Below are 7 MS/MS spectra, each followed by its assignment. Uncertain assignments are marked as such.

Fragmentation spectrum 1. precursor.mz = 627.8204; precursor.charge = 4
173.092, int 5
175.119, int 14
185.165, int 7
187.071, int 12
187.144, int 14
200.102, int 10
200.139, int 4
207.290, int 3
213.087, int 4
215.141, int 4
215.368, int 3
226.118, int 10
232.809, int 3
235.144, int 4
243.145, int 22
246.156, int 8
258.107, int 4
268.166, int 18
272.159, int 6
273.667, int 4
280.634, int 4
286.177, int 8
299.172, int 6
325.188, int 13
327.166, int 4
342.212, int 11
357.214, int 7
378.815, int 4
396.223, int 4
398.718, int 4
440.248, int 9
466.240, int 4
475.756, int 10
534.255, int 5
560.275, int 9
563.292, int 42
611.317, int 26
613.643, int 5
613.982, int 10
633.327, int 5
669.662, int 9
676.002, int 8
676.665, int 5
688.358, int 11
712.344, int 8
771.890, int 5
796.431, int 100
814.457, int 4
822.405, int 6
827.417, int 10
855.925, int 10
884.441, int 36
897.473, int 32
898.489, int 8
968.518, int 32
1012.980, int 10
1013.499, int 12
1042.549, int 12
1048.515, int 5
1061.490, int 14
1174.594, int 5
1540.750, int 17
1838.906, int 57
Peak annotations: 175.12 is y1 +R, 534.26 is y4 +ETE, 633.33 is y5 +V, 1061.49 is y9, 1174.59 is y10 +I, 1540.75 is y13 +TQH, 827.42 is y14^2 +I, 855.93 is y15^2 +G, 884.44 is y16^2 +G, 1838.91 is y17 +A, 613.64 is y17^3, 1012.98 is y19^2 +GE, 1048.52 is y20^2 +A, 243.15 is b2 +AK[+43.0058], 342.21 is b3 +V, 968.52 is b11, 226.12 is b2-17, 325.19 is b3-17, 396.22 is b4-17, 327.17 is b7-17^2, 475.76 is b11-18^2, 200.10 is int. AAG, 258.11 is int. AGE, 272.16 is int. GIT, 299.17 is int. VAAG, 613.98 is y17^3 iso1
Hits:
- AK[+43.0058]VAAGEAGGITQHIGAYHVETER: 0.85
Formula: C107H170N34O36; From protein: Translation initiation factor IF-2 (infB, Q9HV55); Taxon: Pseudomonas aeruginosa; Observed mass: 2507.252 Da

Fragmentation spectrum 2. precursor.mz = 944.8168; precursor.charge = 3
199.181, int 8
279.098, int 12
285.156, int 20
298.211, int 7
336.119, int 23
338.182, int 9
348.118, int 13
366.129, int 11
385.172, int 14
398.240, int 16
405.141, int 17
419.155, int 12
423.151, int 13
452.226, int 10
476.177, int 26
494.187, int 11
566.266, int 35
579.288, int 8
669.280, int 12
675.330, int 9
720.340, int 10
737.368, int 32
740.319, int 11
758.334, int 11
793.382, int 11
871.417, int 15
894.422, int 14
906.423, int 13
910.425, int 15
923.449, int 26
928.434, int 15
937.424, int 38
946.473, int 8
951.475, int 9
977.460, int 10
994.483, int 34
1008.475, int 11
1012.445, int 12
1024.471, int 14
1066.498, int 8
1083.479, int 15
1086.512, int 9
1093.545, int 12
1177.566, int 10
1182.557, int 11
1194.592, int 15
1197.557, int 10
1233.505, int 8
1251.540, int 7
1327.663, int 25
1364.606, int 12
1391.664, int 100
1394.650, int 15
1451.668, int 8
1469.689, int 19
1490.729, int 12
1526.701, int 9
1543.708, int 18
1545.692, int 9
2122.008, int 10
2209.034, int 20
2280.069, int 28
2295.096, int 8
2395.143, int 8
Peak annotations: 579.29 is y5, 1543.71 is y14, 2122.01 is y20, 2209.03 is y21 +S, 2280.07 is y22 +A, 298.21 is b3 +IIA, 675.33 is y6-18, 1526.70 is y14-17, 1024.47 is y19-17^2, 199.18 is a2
Hits:
- IIAAALASGAQ[+0.9840]AIHPGYGFLSENADFAR: 0.40
Observed mass: 2831.429 Da

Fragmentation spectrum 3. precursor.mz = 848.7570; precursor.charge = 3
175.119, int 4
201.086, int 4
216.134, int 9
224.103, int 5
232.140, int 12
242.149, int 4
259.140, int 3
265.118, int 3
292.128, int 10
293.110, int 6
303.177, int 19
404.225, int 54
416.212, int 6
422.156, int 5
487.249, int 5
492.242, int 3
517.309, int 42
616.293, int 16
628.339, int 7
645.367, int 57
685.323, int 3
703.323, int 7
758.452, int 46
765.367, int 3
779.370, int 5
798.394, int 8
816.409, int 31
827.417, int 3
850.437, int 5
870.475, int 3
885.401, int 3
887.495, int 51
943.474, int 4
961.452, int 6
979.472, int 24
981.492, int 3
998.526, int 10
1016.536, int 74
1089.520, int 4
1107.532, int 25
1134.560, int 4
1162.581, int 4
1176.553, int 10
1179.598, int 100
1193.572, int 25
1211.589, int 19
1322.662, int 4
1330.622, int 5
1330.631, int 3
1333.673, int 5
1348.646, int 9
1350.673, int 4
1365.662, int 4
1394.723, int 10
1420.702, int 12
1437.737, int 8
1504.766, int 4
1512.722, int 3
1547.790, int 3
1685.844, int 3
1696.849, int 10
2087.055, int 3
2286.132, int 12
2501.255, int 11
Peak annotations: 175.12 is y1 +R, 232.14 is y2 +G, 303.18 is y3 +A, 404.23 is y4 +T, 517.31 is y5 +I, 645.37 is y6 +Q, 758.45 is y7 +L, 887.50 is y8 +E, 1016.54 is y9 +E, 1179.60 is y10 +Y, 1437.74 is y12 +SK[+43.0058], 216.13 is b2 +SK, 416.21 is b4 +AE, 487.25 is b5 +A, 616.29 is b6 +E, 703.32 is b7 +S, 816.41 is b8 +L, 979.47 is b9 +Y, 1107.53 is b10 +Q, 1365.66 is b12 +SK[+43.0058], 628.34 is y6-17, 870.48 is y8-17, 998.53 is y9-18, 1162.58 is y10-17, 1333.67 is y11-17, 1420.70 is y12-17, 1547.79 is y13-18, 798.39 is b8-18, 1089.52 is b10-18, 1176.55 is b11-18, 1348.65 is b12-17, 885.40 is b15-17^2, 201.09 is int. AE, 242.15 is int. LQ, 259.14 is int. SK[+43.0058], 292.13 is int. YQ, 422.16 is int. YEE, 492.24 is int. SLYQ
Hits:
- SKAEAESLYQSK[+43.0058]YEELQITAGR: 0.90
Formula: C109H174N30O40; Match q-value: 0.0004; From protein: Keratin, type II cytoskeletal 1 (KRT1, P04264); Taxon: Homo sapiens; Observed mass: 2543.249 Da

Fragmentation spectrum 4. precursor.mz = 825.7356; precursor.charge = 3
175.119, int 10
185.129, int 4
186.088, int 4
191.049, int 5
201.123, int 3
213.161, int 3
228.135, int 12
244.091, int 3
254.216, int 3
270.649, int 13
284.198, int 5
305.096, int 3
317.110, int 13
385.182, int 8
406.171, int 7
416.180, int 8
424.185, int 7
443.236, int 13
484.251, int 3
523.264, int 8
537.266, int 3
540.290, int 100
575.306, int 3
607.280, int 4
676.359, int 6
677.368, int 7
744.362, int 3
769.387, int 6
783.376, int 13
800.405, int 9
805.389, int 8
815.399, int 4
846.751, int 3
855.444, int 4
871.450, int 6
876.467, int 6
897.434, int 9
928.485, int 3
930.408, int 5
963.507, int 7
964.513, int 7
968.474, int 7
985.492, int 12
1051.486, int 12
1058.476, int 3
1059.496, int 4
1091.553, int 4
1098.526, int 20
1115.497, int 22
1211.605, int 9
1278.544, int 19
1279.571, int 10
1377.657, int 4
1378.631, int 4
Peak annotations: 175.12 is y1 +R, 443.24 is y4 +PGN, 540.29 is y5 +P, 270.65 is y5^2, 783.38 is y7 +NE, 930.41 is y8 +M[+15.9949], 1058.48 is y9 +Q, 1115.50 is y10 +G, 1278.54 is y11 +Y, 317.11 is b3 +DSN, 416.18 is b4 +V, 815.40 is b7 +LDK[+43.0058], 985.49 is b9 +VA, 968.47 is b17^2, 523.26 is y5-17, 897.43 is b8-17, 484.25 is b9-18^2, 185.13 is int. AL, 186.09 is int. GQ, 213.16 is int. VL, 244.09 is int. NE, 284.20 is int. VAL
Hits:
- DSNVLDK[+43.0058]VALVYGQM[+15.9949]NEPPGNR: 0.90
Formula: C104H167N31O37S; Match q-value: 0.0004; From protein: ATP synthase subunit beta (atpD, Q9HT20); Taxon: Pseudomonas aeruginosa; Observed mass: 2474.185 Da

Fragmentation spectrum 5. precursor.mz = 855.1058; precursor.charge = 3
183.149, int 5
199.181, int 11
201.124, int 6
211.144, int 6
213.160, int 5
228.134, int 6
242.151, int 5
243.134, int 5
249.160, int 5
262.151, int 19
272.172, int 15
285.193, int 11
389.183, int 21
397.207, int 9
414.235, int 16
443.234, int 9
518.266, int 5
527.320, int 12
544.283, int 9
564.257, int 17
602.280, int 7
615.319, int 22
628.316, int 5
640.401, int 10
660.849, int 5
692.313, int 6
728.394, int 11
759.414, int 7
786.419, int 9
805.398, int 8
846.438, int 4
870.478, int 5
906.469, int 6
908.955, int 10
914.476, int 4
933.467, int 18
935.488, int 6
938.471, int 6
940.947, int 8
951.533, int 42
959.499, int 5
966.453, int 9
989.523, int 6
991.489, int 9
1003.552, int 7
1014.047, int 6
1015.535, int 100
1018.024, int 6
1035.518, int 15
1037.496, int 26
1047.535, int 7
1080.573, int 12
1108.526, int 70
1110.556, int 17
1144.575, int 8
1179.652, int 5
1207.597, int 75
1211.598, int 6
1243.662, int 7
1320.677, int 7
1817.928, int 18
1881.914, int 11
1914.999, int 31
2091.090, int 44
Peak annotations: 564.26 is y6, 692.31 is y7 +Q, 805.40 is y8 +I, 1015.54 is y10 +PL, 1144.58 is y11 +E, 728.39 is y14^2 +VIV, 966.45 is b9, 1037.50 is b10 +A, 1108.53 is b11 +A, 1207.60 is b12 +V, 1320.68 is b13 +I, 660.85 is b13^2, 443.23 is y5-64, 628.32 is y7-64, 951.53 is y10-64, 1080.57 is y11-64, 1179.65 is y12-64, 397.21 is b4-18, 242.15 is int. AAV
Hits:
- TLAEGHDEIAAVIVEPLIQGAGGM[+15.9949]R: 0.90
Formula: C110H183N31O37S; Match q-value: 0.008; From protein: Adenosylmethionine-8-amino-7-oxononanoate aminotransferase (bioA, A0A069Q937); Taxon: Pseudomonas aeruginosa; Observed mass: 2562.296 Da

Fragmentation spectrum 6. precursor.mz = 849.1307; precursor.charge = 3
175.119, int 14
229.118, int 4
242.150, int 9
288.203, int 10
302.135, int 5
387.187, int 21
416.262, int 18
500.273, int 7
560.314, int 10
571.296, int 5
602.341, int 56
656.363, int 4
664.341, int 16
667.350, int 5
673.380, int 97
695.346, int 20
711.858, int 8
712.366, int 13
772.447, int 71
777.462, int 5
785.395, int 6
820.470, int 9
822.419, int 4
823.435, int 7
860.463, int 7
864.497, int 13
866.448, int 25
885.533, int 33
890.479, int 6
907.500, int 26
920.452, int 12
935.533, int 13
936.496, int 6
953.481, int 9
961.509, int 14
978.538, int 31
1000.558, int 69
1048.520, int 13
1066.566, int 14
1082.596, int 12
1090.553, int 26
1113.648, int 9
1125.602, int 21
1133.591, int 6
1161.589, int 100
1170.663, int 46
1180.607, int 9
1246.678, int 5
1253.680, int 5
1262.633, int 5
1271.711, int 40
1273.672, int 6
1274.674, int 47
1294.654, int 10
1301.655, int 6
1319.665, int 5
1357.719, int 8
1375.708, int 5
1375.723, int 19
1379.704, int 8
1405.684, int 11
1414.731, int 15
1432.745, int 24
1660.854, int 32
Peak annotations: 175.12 is y1 +R, 288.20 is y2 +I, 416.26 is y3 +Q, 602.34 is y4 +W, 673.38 is y5 +A, 772.45 is y6 +V, 885.53 is y7 +L, 1000.56 is y8 +D, 1113.65 is y9 +L, 1170.66 is y10 +G, 1271.71 is y11 +T, 242.15 is b2 +LQ, 664.34 is b5 +VEH[+57.0215], 860.46 is b7 +PV, 961.51 is b8 +T, 1090.55 is b9 +E, 1161.59 is b10 +A, 1274.67 is b11 +I, 1375.72 is b12 +T, 1432.75 is b13 +G, 1660.85 is b15 +LD, 1357.72 is b12-18, 1414.73 is b13-18, 822.42 is b15-17^2, 1133.59 is a10, 1246.68 is a11, 229.12 is int. VE, 302.14 is int. TEA, 387.19 is int. TGLD
Hits:
- LQVEH[+57.0215]PVTEAITGLDLVAWQIR: 0.45
- LQVE[+57.0215]HPVTEAITGLDLVAWQIR: 0.30
Observed mass: 2544.370 Da

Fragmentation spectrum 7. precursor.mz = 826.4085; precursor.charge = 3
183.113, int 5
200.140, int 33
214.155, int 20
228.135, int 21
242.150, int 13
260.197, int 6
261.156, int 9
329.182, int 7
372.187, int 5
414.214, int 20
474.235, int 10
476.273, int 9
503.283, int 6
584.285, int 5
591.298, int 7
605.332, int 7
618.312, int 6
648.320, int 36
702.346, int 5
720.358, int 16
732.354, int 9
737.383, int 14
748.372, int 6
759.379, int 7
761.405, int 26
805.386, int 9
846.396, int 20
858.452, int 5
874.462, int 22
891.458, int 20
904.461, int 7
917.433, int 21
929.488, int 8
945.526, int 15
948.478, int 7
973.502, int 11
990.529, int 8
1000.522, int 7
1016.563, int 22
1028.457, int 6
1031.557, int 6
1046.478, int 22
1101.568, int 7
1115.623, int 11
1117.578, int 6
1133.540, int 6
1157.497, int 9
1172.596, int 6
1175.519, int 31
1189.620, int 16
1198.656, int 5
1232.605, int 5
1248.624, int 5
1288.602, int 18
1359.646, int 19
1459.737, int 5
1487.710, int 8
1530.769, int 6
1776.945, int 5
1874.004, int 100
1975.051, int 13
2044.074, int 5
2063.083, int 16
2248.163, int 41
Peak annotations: 261.16 is y2 +NK, 503.28 is y4 +LE, 618.31 is y5 +D, 732.35 is y6 +N, 846.40 is y7 +N, 917.43 is y8 +A, 1046.48 is y9 +E, 1175.52 is y10 +E, 1288.60 is y11 +L, 1359.65 is y12 +A, 1487.71 is y13 +Q, 891.46 is b7, 990.53 is b8 +V, 1189.62 is b10 +QA, 372.19 is y3-18, 1028.46 is y9-18, 1157.50 is y10-18, 973.50 is b8-17, 1172.60 is b10-17
Hits:
- LASYLDK[+100.0160]VQALEEANNDLENK: 0.90
Formula: C106H169N27O41; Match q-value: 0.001; From protein: Keratin, type I cytoskeletal 9 (KRT9, P35527); Taxon: Homo sapiens; Observed mass: 2476.204 Da

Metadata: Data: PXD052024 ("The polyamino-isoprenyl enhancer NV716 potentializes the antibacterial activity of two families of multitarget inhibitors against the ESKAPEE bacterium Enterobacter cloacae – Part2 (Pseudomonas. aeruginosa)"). The material is from Pseudomonas aeruginosa BWHPSA046. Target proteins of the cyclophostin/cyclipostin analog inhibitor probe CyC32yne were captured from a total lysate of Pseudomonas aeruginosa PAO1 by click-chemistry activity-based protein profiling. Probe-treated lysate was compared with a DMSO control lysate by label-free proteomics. The protease here was trypsin. The instrument used was Q Exactive Plus. Note that fragments of known charge are reported as if singly charged.